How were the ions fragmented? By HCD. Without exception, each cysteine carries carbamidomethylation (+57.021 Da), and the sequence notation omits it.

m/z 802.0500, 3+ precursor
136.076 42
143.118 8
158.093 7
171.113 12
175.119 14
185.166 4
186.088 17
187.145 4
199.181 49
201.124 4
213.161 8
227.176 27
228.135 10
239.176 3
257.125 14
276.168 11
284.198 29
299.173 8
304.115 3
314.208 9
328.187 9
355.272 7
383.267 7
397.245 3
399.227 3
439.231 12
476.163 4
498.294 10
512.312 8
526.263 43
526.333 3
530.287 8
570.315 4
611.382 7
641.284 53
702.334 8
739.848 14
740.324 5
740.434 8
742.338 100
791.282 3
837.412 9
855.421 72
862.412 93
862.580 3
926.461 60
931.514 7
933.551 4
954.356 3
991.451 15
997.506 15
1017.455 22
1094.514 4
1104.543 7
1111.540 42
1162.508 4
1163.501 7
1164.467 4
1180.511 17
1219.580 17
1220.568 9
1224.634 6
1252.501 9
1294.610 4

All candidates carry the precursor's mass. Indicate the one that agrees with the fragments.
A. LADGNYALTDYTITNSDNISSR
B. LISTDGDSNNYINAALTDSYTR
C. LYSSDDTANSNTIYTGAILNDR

B - LISTDGDSNNYINAALTDSYTR.

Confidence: confident
Explained peaks: y1 +R at 175.119 | y2 +T at 276.168 | y3 +Y at 439.231 | y4 +S at 526.263 | y5 +D at 641.284 | y6 +T at 742.338 | y7 +L at 855.421 | y8 +A at 926.461 | y9 +A at 997.506 | y10 +N at 1111.540 | y11 +I at 1224.634 | b2 +LI at 227.176 | b3 +S at 314.208 | b5 +TD at 530.287 | b7 +GD at 702.334 | b10 +SNN at 1017.455 | b11 +Y at 1180.511 | y1-NH3 at 158.093 | y7-H2O at 837.412 | y10-NH3 at 1094.514 | b4-H2O at 397.245 | b11-H2O at 1162.508 | b11-NH3 at 1163.501 | a2 at 199.181 | int(NA) at 186.088 | int(IS) at 201.124 | int(IN) at 228.135 | int(NAA) at 257.125 | int(INA) at 299.173 | int(STD) at 304.115 | imm(Y) at 136.076